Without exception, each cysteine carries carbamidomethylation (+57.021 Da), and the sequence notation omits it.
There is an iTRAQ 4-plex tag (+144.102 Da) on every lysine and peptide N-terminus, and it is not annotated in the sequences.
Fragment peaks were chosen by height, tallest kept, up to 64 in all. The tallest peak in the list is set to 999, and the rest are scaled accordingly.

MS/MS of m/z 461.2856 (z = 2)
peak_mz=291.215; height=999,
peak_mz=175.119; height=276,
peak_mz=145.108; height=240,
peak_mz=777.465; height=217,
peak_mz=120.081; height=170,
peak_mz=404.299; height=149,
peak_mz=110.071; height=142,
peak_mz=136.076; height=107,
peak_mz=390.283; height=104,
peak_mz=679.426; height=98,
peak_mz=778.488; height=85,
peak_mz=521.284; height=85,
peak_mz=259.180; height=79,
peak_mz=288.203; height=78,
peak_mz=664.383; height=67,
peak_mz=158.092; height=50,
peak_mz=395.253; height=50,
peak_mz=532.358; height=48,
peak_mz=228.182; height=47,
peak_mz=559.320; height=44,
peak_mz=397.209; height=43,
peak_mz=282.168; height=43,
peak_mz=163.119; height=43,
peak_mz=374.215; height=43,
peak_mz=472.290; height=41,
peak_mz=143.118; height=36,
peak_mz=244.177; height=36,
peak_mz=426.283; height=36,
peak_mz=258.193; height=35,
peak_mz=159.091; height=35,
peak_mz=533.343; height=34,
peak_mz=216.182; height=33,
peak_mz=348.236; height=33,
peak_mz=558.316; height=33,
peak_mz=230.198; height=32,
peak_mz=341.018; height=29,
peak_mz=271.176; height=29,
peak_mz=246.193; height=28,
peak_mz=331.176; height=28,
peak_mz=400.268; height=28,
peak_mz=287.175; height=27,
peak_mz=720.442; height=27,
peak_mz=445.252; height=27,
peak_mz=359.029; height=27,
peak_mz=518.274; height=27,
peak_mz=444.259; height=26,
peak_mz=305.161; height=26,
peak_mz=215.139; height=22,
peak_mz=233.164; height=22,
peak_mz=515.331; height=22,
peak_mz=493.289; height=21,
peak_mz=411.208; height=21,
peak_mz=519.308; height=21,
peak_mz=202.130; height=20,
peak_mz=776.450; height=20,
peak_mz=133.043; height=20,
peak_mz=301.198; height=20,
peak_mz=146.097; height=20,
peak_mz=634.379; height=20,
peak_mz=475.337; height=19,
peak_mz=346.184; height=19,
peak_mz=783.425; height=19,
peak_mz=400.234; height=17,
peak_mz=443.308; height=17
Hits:
  GTAFIIR (prob. 98%)
Mods: only the fixed ones | Elemental formula: C40[13C]3H72N11[15N]O10 | Monoisotopic mass: 920.5565 Da | Error: +0.1 ppm | Intensity explained: 24% | Bond coverage: 5 of 6 | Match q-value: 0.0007 | Protein: Cation-independent mannose-6-phosphate receptor (Igf2r, Q07113) | Location: 1026-1032 | Species: Mus musculus | Measured neutral mass: 920.557 Da | Stretches of unproven order: T2-A3
Matched peaks:
peak_mz=291.215; height=999; id=n/a,
peak_mz=175.119; height=276; id=y(1),
peak_mz=145.108; height=240; id=whole tag,
peak_mz=777.465; height=217; id=n/a,
peak_mz=120.081; height=170; id=imm. F,
peak_mz=404.299; height=149; id=n/a,
peak_mz=110.071; height=142; id=n/a,
peak_mz=136.076; height=107; id=n/a,
peak_mz=390.283; height=104; id=n/a,
peak_mz=679.426; height=98; id=n/a,
peak_mz=778.488; height=85; id=n/a,
peak_mz=521.284; height=85; id=b(4),
peak_mz=259.180; height=79; id=n/a,
peak_mz=288.203; height=78; id=y(2),
peak_mz=664.383; height=67; id=n/a,
peak_mz=158.092; height=50; id=y(1)-NH3,
peak_mz=395.253; height=50; id=n/a,
peak_mz=532.358; height=48; id=n/a,
peak_mz=228.182; height=47; id=n/a,
peak_mz=559.320; height=44; id=n/a,
peak_mz=397.209; height=43; id=n/a,
peak_mz=282.168; height=43; id=n/a,
peak_mz=163.119; height=43; id=n/a,
peak_mz=374.215; height=43; id=b(3),
peak_mz=472.290; height=41; id=n/a,
peak_mz=143.118; height=36; id=n/a,
peak_mz=244.177; height=36; id=n/a,
peak_mz=426.283; height=36; id=n/a,
peak_mz=258.193; height=35; id=n/a,
peak_mz=159.091; height=35; id=n/a,
peak_mz=533.343; height=34; id=n/a,
peak_mz=216.182; height=33; id=n/a,
peak_mz=348.236; height=33; id=n/a,
peak_mz=558.316; height=33; id=n/a,
peak_mz=230.198; height=32; id=n/a,
peak_mz=341.018; height=29; id=n/a,
peak_mz=271.176; height=29; id=y(2)-NH3,
peak_mz=246.193; height=28; id=n/a,
peak_mz=331.176; height=28; id=n/a,
peak_mz=400.268; height=28; id=n/a,
peak_mz=287.175; height=27; id=n/a,
peak_mz=720.442; height=27; id=y(6),
peak_mz=445.252; height=27; id=n/a,
peak_mz=359.029; height=27; id=n/a,
peak_mz=518.274; height=27; id=n/a,
peak_mz=444.259; height=26; id=n/a,
peak_mz=305.161; height=26; id=n/a,
peak_mz=215.139; height=22; id=n/a,
peak_mz=233.164; height=22; id=n/a,
peak_mz=515.331; height=22; id=n/a,
peak_mz=493.289; height=21; id=a(4),
peak_mz=411.208; height=21; id=n/a,
peak_mz=519.308; height=21; id=n/a,
peak_mz=202.130; height=20; id=b(1),
peak_mz=776.450; height=20; id=n/a,
peak_mz=133.043; height=20; id=n/a,
peak_mz=301.198; height=20; id=n/a,
peak_mz=146.097; height=20; id=n/a,
peak_mz=634.379; height=20; id=n/a,
peak_mz=475.337; height=19; id=n/a,
peak_mz=346.184; height=19; id=n/a,
peak_mz=783.425; height=19; id=n/a,
peak_mz=400.234; height=17; id=n/a,
peak_mz=443.308; height=17; id=n/a

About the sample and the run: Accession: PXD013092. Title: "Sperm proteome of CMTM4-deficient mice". The sample was taken from Mus musculus. Conditions of this sample: material: sperm; itraq mix: Cmtm4 knockout and wild type. Digestion protease: trypsin. Note that the instrument was Q Exactive.